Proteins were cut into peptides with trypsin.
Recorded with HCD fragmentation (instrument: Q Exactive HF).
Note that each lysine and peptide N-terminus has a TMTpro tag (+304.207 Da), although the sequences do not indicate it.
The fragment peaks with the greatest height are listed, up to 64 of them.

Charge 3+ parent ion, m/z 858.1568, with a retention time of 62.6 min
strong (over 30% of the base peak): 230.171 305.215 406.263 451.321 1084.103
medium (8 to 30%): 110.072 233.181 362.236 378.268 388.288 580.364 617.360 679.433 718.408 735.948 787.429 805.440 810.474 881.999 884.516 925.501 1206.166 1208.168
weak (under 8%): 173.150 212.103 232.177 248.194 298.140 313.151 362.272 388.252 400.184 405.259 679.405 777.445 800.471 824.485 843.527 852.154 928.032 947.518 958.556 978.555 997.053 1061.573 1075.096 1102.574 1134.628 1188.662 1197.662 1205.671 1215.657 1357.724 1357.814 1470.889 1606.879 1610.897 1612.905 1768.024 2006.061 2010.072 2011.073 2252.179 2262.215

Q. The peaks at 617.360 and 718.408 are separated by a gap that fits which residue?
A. The interval measures 101.048 and matches threonine (T), residue mass 101.048.

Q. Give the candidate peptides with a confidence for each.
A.
1. TPNTSPAELKDMVEK | 0.99

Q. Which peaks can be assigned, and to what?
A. 406.263 = b_1, 1084.103 = y_14^2+, 305.215 = whole tag, 451.321 = y_1, 810.474 = y_4, 580.364 = y_2, 884.516 = y_10^2+, 378.268 = a_1, 925.501 = y_5, 805.440 = b_5, 679.433 = y_3, 881.999 = b_11^2+, 617.360 = b_3, 718.408 = b_4, 787.429 = b_5-H2O, 735.948 = y_7^2+, 928.032 = y_11^2+, 1102.574 = b_8, 212.103 = int(PN), 958.556 = int(PAELKD), 1768.024 = y_10, 947.518 = b_12^2+, 824.485 = b_10^2+, 978.555 = y_12^2+, 313.151 = int(PNT), 1357.814 = y_6, 777.445 = a_5, 997.053 = b_13^2+, 1061.573 = b_14^2+, 852.154 = prec-H2O^3+, 1075.096 = y_14-H2O^2+, 679.405 = y_6^2+, 1215.657 = b_9, 800.471 = y_8^2+, 298.140 = int(PAE), 400.184 = int(PNTS), 843.527 = int(PAELK), 1470.889 = y_7

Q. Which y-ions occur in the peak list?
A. y1, y2, y3, y4, y5, y6, y7, y8, y10, y11, y12 and y14.

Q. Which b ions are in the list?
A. b1, b3, b4, b5, b8, b9, b10, b11, b12, b13 and b14.